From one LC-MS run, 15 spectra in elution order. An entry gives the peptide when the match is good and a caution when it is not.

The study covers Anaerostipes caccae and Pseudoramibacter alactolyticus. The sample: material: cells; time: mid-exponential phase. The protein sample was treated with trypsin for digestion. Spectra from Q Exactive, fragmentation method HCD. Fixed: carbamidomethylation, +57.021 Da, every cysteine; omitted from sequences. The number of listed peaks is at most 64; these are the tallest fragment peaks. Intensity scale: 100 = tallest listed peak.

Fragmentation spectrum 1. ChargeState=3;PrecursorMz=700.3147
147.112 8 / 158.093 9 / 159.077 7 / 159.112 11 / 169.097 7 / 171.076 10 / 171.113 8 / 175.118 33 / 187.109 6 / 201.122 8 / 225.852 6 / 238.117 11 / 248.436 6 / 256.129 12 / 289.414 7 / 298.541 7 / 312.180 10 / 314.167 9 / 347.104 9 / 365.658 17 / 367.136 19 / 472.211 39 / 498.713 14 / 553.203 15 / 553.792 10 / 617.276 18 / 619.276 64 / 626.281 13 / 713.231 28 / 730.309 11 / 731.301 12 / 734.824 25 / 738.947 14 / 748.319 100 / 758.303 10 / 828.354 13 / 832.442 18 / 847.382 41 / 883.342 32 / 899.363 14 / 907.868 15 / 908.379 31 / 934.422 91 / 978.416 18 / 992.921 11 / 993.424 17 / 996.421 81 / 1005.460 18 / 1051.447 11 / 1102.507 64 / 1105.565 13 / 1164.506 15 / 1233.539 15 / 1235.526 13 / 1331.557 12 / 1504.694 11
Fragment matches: y1 = 175.118 | y2 = 312.180 | y3 = 472.211 | y4 = 619.276 | y5 = 748.319 | y6 = 847.382 | y7 = 934.422 | y8 = 1005.460 | y9 = 1102.507 | y13^2 = 734.824 | y16^2 = 907.868 | y18^2 = 992.921 | b2 = 171.113 | b10 = 996.421 | b10^2 = 498.713 | b12 = 1164.506 | b13^2 = 626.281 | y1-NH3 = 158.093 | y5-H2O = 730.309 | y5-NH3 = 731.301 | y5-H2O^2 = 365.658 | y16-NH3^2 = 899.363 | b10-H2O = 978.416 | b13-H2O = 1233.539 | b13-H2O^2 = 617.276 | int AS = 159.077 | int SV-CO = 159.112 | int PA = 169.097 | int SV = 187.109 | int PAS-H2O = 238.117 | int PAS = 256.129 | int CGE = 347.104 | int HGGD = 367.136 | y18^2 isotope = 993.424
Proposed sequence: LGICGEHGGDPASVEFCHR with an M+1 precursor [99%]
Chemical formula: C87H132N28O29S2 | Matched intensity: 74% | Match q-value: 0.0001

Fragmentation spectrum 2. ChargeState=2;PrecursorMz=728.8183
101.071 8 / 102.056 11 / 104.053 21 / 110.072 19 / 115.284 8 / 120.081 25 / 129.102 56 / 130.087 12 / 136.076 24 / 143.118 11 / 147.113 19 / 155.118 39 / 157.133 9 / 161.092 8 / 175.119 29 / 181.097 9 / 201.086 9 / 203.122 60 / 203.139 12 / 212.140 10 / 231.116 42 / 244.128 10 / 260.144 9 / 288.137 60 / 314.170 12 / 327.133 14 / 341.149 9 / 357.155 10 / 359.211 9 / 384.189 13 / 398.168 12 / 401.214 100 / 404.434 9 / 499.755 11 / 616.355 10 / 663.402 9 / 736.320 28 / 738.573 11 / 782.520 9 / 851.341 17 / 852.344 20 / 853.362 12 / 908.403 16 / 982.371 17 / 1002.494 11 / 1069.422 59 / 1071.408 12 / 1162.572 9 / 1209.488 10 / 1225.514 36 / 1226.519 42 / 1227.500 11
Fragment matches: y1 = 175.119 | y3 = 401.214 | y6 = 736.320 | y9 = 1069.422 | y11 = 1225.514 | b2 = 231.116 | b3 = 288.137 | y3-NH3 = 384.189 | a2 = 203.122 | a3 = 260.144 | int GVS = 244.128 | imm(E) = 102.056 | imm(M) = 104.053 | imm(Y) = 136.076 | y11 isotope = 1226.519
Proposed sequence: VMGVSMDYGDPER with an M+1 precursor [99%]
Chemical formula: C60H94N16O22S2 | Matched intensity: 51% | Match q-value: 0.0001

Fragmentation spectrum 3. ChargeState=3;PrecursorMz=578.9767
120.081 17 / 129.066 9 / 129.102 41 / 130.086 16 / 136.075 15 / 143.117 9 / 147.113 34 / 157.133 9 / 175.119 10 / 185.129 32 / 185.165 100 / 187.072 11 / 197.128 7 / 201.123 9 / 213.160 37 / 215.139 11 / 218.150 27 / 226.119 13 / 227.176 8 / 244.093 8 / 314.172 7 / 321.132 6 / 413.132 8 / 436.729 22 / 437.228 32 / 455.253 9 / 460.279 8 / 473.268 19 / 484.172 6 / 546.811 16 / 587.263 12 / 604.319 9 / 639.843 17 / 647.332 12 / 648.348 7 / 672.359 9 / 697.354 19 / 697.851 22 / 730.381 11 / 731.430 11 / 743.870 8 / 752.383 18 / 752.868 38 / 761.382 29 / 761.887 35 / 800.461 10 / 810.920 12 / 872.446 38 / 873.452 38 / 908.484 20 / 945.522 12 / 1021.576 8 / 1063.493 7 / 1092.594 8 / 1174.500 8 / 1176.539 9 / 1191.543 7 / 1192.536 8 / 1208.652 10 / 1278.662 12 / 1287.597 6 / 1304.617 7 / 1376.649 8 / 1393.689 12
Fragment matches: y1 = 147.113 | y2 = 218.150 | y4 = 460.279 | y7 = 908.484 | y8 = 1021.576 | y9 = 1092.594 | y9^2 = 546.811 | y10^2 = 604.319 | y11 = 1278.662 | y11^2 = 639.843 | y12 = 1393.689 | y12^2 = 697.354 | y13^2 = 761.382 | y14^2 = 810.920 | b2 = 213.160 | y1-H2O = 129.102 | y1-NH3 = 130.086 | y2-NH3 = 201.123 | y12-NH3 = 1376.649 | y13-H2O^2 = 752.383 | y13-NH3^2 = 752.868 | a2 = 185.165 | int AI-CO = 157.133 | int AI = 185.129 | int DA = 187.072 | int QD = 244.093 | int EIA = 314.172 | imm(Y) = 136.075 | y12^2 isotope = 697.851 | y13^2 isotope = 761.887
Proposed sequence: IVQDADAIYREEIAK with an M+1 precursor [98%]
Chemical formula: C76H124N20O26 | Matched intensity: 60% | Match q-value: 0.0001

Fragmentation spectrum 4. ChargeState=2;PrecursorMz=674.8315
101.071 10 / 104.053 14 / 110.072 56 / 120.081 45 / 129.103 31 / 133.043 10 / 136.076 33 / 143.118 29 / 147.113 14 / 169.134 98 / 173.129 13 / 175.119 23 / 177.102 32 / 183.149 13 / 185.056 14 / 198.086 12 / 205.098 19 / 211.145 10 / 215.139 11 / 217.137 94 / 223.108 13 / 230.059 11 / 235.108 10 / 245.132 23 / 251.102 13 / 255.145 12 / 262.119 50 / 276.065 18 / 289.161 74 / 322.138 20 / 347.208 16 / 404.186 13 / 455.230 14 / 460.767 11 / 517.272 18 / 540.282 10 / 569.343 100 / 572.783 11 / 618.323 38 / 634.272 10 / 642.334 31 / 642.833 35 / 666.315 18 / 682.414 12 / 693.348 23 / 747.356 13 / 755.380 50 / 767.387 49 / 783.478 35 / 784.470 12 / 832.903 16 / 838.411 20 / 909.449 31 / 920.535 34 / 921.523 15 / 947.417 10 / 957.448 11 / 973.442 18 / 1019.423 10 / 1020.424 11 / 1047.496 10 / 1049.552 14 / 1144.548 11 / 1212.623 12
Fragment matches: y1 = 175.119 | y3 = 289.161 | y4 = 404.186 | y5 = 517.272 | y6 = 618.323 | y7 = 755.380 | y9 = 973.442 | b2 = 205.098 | b3 = 262.119 | y8-CH4SO = 838.411 | y9-CH4SO = 909.449 | b8-CH4SO = 767.387 | a2 = 177.102 | imm(M) = 104.053 | imm(H) = 110.072 | imm(F) = 120.081
Proposed sequence: GFGIAM(ox)HTLDGGR with an M+1 precursor [99%]
Chemical formula: C57H90N18O18S | Matched intensity: 35% | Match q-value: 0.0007

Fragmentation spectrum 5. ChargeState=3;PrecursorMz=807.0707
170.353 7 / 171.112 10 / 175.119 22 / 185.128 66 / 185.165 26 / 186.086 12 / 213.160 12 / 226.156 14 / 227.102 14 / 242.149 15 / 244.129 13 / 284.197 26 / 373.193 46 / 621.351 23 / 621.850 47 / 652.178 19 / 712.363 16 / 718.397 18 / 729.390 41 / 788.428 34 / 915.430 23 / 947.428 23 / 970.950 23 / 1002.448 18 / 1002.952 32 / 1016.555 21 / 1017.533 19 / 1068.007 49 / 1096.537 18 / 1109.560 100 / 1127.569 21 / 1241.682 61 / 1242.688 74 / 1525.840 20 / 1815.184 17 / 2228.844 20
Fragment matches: y1 = 175.119 | y7 = 788.428 | y9 = 1016.555 | y11 = 1241.682 | y11^2 = 621.351 | b2 = 185.128 | b3 = 284.197 | y17-NH3^2 = 1002.448 | y11^2 isotope = 621.850 | y17-NH3^2 isotope = 1002.952 | y11 isotope = 1242.688
Proposed sequence: IAVLQNCM(ox)DDPKEVAQTLAER with an M+2 precursor [80%] or IAVLQN(deam)CM(ox)DDPKEVAQTLAER with an M+1 precursor [5%]
The extra dalton could be deamidation or an isotope peak.

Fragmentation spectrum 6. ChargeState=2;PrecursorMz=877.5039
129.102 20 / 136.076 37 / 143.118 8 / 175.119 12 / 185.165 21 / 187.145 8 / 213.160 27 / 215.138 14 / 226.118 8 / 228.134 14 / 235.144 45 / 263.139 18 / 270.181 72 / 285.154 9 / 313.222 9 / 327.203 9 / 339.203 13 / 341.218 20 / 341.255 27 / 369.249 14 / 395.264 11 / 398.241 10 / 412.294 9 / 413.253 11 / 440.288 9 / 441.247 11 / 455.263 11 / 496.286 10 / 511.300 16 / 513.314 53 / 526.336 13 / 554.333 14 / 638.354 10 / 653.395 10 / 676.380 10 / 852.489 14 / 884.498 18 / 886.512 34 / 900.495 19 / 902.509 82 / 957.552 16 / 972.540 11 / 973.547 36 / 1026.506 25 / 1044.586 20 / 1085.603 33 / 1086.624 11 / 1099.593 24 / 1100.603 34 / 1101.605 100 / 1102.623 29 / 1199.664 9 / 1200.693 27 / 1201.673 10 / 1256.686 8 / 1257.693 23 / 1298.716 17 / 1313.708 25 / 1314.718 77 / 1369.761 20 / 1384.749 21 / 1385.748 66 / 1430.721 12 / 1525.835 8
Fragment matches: y1 = 175.119 | y4 = 513.314 | y5 = 676.380 | y7 = 902.509 | y8 = 973.547 | y9 = 1044.586 | y10 = 1101.605 | y12 = 1257.693 | y13 = 1314.718 | y14 = 1385.748 | b2 = 213.160 | b3 = 270.181 | b4 = 369.249 | b5 = 440.288 | b7 = 554.333 | b8 = 653.395 | b11 = 852.489 | y4-NH3 = 496.286 | a2 = 185.165 | a4 = 341.255 | a5 = 412.294 | a7 = 526.336 | int PQ = 226.118 | int GVA = 228.134 | int GVAG = 285.154 | int PQL = 339.203 | int LGVA = 341.218 | imm(Y) = 136.076
Proposed sequence: VLGVAGGVGAAP(ox)LYPQLR [75%]

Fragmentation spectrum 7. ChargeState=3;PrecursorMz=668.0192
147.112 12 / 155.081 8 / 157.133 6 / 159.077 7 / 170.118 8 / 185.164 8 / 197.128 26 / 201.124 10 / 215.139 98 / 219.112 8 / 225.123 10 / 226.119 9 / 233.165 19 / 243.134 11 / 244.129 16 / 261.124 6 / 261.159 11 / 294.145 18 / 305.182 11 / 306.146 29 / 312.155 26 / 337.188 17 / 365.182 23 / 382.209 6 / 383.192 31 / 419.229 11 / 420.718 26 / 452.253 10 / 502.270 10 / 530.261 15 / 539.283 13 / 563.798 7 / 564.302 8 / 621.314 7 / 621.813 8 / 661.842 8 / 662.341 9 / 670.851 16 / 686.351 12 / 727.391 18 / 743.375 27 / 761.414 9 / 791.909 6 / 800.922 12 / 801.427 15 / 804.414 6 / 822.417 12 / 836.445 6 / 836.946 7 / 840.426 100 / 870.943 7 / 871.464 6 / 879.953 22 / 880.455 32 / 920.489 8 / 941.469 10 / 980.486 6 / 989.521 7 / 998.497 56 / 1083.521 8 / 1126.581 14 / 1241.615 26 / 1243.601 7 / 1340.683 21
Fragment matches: y1 = 147.112 | y3 = 305.182 | y4 = 452.253 | y5 = 539.283 | y6 = 686.351 | y7 = 743.375 | y8 = 840.426 | y8^2 = 420.718 | y9 = 941.469 | y10 = 998.497 | y11 = 1126.581 | y11^2 = 563.798 | y12 = 1241.615 | y12^2 = 621.314 | y13 = 1340.683 | y13^2 = 670.851 | y14^2 = 727.391 | y15^2 = 800.922 | y16^2 = 836.445 | y17^2 = 879.953 | b2 = 243.134 | b9^2 = 502.270 | y8-H2O = 822.417 | y10-H2O = 980.486 | y13-H2O^2 = 661.842 | y13-NH3^2 = 662.341 | y15-H2O^2 = 791.909 | y17-H2O^2 = 870.943 | b2-H2O = 225.123 | b3-H2O = 312.155 | b4-H2O = 383.192 | b5-H2O = 530.261 | a2 = 215.139 | int PG = 155.081 | int SA = 159.077 | int IS = 201.124 | int AF = 219.112 | int FI-CO = 233.165 | int DK = 244.129 | int FI = 261.159 | int SAF = 306.146 | int ISAF = 419.229 | y11^2 isotope = 564.302 | y12^2 isotope = 621.813 | y15^2 isotope = 801.427 | y16^2 isotope = 836.946 | y17^2 isotope = 880.455
Proposed sequence: EISAFIVDKGTPGFSFGTK with an M+1 precursor [99%]
Chemical formula: C93H141N21O28 | Matched intensity: 83% | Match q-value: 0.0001

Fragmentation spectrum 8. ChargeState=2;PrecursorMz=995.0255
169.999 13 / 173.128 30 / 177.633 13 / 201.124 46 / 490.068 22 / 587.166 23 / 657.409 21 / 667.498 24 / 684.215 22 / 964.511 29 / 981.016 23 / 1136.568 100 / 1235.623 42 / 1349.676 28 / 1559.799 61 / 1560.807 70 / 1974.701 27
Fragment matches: y8 = 964.511 | y10 = 1136.568 | y11 = 1235.623 | y12 = 1349.676 | y14 = 1559.799 | b2 = 201.124 | a2 = 173.128 | y14 isotope = 1560.807
Proposed sequence: SIVEPLNVGDIYEGEVVR with an M+1 precursor [90%]
Chemical formula: C88H142N22O30 | Matched intensity: 68% | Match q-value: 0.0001

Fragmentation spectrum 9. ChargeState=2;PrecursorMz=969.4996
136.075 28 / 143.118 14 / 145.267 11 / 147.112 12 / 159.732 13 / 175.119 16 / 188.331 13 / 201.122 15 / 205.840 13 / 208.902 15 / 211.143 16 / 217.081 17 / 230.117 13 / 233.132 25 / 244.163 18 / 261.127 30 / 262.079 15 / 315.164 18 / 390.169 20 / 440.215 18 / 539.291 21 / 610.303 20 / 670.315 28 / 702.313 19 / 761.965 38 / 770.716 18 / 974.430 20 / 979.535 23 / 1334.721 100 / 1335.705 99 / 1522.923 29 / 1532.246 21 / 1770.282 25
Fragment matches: y1 = 147.112 | y6 = 610.303 | y13 = 1334.721 | b2 = 261.127 | b3 = 390.169 | b5-CH4SO = 440.215 | a2 = 233.132
Proposed sequence: M(ox)IEGGVPITSVNIGGMAFK with an M+1 precursor [85%]
Chemical formula: C85H141N21O26S2 | Matched intensity: 28% | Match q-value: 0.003

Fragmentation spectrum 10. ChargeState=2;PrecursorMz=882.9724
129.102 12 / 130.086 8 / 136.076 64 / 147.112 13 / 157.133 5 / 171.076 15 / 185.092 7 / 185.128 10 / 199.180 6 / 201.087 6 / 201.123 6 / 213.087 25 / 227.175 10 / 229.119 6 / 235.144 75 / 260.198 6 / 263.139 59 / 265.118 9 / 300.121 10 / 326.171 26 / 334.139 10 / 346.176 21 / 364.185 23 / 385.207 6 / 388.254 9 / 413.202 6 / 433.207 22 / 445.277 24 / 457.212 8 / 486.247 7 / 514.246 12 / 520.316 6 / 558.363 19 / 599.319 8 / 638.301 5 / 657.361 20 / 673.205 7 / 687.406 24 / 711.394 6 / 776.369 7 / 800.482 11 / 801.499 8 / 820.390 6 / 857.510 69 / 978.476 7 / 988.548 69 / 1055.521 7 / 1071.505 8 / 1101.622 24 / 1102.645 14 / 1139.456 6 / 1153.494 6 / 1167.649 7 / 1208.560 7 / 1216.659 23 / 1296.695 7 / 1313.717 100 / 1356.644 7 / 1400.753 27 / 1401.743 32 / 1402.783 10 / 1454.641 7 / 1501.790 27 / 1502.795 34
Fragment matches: y1 = 147.112 | y2 = 260.198 | y4 = 388.254 | y5 = 445.277 | y6 = 558.363 | y7 = 687.406 | y8 = 800.482 | y9 = 857.510 | y10 = 988.548 | y11 = 1101.622 | y12 = 1216.659 | y13 = 1313.717 | y13^2 = 657.361 | y14 = 1400.753 | y15 = 1501.790 | b2 = 263.139 | b3 = 364.185 | y1-H2O = 129.102 | y1-NH3 = 130.086 | y13-NH3 = 1296.695 | b3-H2O = 346.176 | b4-H2O = 433.207 | a2 = 235.144 | int AL-CO = 157.133 | int SP = 185.092 | int AL = 185.128 | int DI-CO = 201.123 | int PD = 213.087 | int DI = 229.119 | int YT = 265.118 | int SPD = 300.121 | int PDI = 326.171 | int SPDI = 413.202 | int PDIM = 457.212 | imm(Y) = 136.076 | y15 isotope = 1502.795
Proposed sequence: VYTSPDIMGIELGGALK with an M+1 precursor [99%]
Chemical formula: C79H130N18O25S | Matched intensity: 79% | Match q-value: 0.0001

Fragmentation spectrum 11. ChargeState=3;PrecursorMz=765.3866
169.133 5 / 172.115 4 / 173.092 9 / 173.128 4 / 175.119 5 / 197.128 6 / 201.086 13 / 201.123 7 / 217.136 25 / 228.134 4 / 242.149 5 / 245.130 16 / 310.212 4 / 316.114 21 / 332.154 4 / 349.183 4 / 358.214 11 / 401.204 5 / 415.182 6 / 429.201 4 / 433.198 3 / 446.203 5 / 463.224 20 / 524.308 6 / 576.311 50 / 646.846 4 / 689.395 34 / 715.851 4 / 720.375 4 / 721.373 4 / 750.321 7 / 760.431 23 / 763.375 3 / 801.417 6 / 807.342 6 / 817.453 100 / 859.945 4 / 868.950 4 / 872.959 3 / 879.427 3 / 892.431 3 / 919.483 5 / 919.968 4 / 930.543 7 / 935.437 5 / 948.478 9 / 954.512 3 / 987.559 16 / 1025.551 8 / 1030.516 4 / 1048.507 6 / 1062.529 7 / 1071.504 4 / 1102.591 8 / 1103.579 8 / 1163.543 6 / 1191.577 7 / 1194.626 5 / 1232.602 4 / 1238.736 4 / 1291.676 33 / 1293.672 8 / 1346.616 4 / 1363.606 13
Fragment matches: y1 = 175.119 | y3 = 349.183 | y4 = 463.224 | y5 = 576.311 | y6 = 689.395 | y7 = 760.431 | y8 = 817.453 | y9 = 930.543 | y10 = 987.559 | y11 = 1102.591 | y16^2 = 868.950 | b2 = 201.086 | b3 = 316.114 | b4 = 429.201 | b7 = 801.417 | b7^2 = 401.204 | b8 = 948.478 | b9 = 1062.529 | b10 = 1191.577 | b12 = 1363.606 | y3-NH3 = 332.154 | y4-NH3 = 446.203 | y16-H2O^2 = 859.945 | b12-NH3 = 1346.616 | a2 = 173.092 | int IN = 228.134 | int LGA = 242.149 | int PF = 245.130 | int EDGL = 415.182
Proposed sequence: AEDLKPFFNEDGLGAIINSSR with an M+1 precursor [99%]
Chemical formula: C101H157N27O34 | Matched intensity: 65% | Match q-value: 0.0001

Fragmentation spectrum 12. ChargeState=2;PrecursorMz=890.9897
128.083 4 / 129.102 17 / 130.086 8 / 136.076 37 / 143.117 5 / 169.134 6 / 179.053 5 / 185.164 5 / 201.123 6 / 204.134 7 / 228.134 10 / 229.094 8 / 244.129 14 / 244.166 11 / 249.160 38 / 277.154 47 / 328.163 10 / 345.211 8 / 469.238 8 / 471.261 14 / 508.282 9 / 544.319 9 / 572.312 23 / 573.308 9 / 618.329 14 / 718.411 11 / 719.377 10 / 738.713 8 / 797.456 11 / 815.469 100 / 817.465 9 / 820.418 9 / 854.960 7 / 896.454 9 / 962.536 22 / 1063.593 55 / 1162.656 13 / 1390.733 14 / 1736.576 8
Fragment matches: y2 = 244.166 | y3 = 345.211 | y4 = 508.282 | y6 = 718.411 | y7 = 815.469 | y8 = 962.536 | y9 = 1063.593 | y10 = 1162.656 | y12 = 1390.733 | b2 = 277.154 | b5 = 618.329 | y1-H2O = 129.102 | y1-NH3 = 130.086 | y7-H2O = 797.456 | y10-NH3^2 = 573.308 | a2 = 249.160 | int VT = 201.123 | int IN = 228.134 | int NN = 229.094 | int NNV = 328.163 | int PPLY = 471.261 | int PPLYT = 572.312 | imm(Y) = 136.076
Proposed sequence: YLINNVTFPPLYTPK with an M+1 precursor [99%]
Chemical formula: C87H130N18O22 | Matched intensity: 80% | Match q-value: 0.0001

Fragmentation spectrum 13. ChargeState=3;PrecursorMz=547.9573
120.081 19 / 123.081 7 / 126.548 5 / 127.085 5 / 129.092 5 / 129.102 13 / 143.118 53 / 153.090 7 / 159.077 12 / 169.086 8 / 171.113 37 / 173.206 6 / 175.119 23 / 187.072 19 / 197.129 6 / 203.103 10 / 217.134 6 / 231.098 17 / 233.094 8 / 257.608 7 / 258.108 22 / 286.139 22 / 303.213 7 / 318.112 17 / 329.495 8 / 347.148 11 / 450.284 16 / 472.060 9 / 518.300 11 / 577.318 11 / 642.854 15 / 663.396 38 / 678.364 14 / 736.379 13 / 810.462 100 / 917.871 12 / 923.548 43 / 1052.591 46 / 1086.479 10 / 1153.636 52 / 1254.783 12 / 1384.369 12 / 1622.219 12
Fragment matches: y1 = 175.119 | y2 = 303.213 | y3 = 450.284 | y5 = 663.396 | y6 = 810.462 | y7 = 923.548 | y8 = 1052.591 | y9 = 1153.636 | y9^2 = 577.318 | y11^2 = 678.364 | b2 = 171.113 | b3 = 286.139 | y3-NH3^2 = 217.134 | a2 = 143.118 | int AD-CO = 159.077 | int AD = 187.072 | int TE-CO = 203.103 | int TE = 231.098 | int MT = 233.094 | int ADA = 258.108 | int DAM = 318.112 | imm(F) = 120.081
Proposed sequence: VADAMTEIFNVFKR with an M+1 precursor [99%]
Chemical formula: C74H117N19O21S | Matched intensity: 75% | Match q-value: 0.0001

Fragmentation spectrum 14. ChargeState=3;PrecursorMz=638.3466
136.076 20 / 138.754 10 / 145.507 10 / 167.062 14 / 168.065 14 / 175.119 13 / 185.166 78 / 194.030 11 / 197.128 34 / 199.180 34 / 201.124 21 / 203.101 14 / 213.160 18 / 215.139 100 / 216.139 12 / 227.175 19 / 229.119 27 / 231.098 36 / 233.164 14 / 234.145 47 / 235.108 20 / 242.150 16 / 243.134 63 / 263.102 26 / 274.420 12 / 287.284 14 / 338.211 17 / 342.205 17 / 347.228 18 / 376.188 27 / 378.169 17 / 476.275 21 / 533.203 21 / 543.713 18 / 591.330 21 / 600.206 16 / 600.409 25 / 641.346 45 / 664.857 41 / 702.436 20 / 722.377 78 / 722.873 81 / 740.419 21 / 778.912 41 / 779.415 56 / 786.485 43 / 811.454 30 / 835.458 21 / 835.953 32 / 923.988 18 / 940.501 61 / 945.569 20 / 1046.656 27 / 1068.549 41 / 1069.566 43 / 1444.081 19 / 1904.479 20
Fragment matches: y5 = 641.346 | y6 = 740.419 | y7 = 811.454 | y8 = 940.501 | y9 = 1068.549 | y10^2 = 591.330 | y11^2 = 664.857 | y12^2 = 722.377 | y13^2 = 778.912 | y14^2 = 835.458 | b2 = 243.134 | b3-H2O = 338.211 | a2 = 215.139 | int LID = 342.205 | int IDF = 376.188 | y12^2 isotope = 722.873 | y13^2 isotope = 779.415 | y14^2 isotope = 835.953
Proposed sequence: ELLIDFIQEAVSHNRK with an M+1 precursor [99%]
Chemical formula: C85H138N24O26 | Matched intensity: 47% | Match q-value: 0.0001

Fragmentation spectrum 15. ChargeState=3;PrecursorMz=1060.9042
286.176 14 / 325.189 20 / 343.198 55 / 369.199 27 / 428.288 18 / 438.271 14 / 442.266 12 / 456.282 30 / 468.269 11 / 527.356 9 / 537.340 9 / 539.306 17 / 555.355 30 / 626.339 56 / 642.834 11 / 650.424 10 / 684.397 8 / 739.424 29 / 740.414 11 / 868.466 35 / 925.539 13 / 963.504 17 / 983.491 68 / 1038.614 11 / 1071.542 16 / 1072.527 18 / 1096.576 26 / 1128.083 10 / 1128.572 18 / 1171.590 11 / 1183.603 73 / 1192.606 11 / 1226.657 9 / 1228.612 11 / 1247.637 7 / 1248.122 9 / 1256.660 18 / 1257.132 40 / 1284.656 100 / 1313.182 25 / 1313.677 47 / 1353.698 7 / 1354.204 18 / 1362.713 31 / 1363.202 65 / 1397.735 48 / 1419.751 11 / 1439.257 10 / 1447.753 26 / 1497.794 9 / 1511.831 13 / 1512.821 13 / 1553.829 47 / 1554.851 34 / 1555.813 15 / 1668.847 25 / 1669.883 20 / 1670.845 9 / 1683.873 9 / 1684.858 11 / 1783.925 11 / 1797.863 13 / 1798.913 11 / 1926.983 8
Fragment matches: y3 = 369.199 | y4 = 468.269 | y5 = 539.306 | y6 = 626.339 | y7 = 739.424 | y8 = 868.466 | y9 = 983.491 | y10 = 1096.576 | y11 = 1183.603 | y12 = 1284.656 | y12^2 = 642.834 | y13 = 1397.735 | y15 = 1553.829 | y16 = 1668.847 | y18^2 = 963.504 | y20^2 = 1071.542 | y21^2 = 1128.083 | y24^2 = 1313.182 | y25^2 = 1362.713 | y27^2 = 1447.753 | b3 = 286.176 | b4 = 343.198 | b5 = 456.282 | b6 = 555.355 | b9 = 925.539 | b10 = 1038.614 | b14 = 1511.831 | b16 = 1683.873 | y23-H2O^2 = 1247.637 | y23-NH3^2 = 1248.122 | y25-H2O^2 = 1353.698 | y25-NH3^2 = 1354.204 | y27-NH3^2 = 1439.257 | b4-H2O = 325.189 | b5-H2O = 438.271 | b6-H2O = 537.340 | b7-H2O = 650.424 | a5 = 428.288 | a6 = 527.356 | y24^2 isotope = 1313.677 | b14 isotope = 1512.821
Proposed sequence: TAIGIVLEQLTDKEN(deam)GVITSLDEISAVGHR with an M+1 precursor [90%]
Chemical formula: C137H231N37O49 | Matched intensity: 73%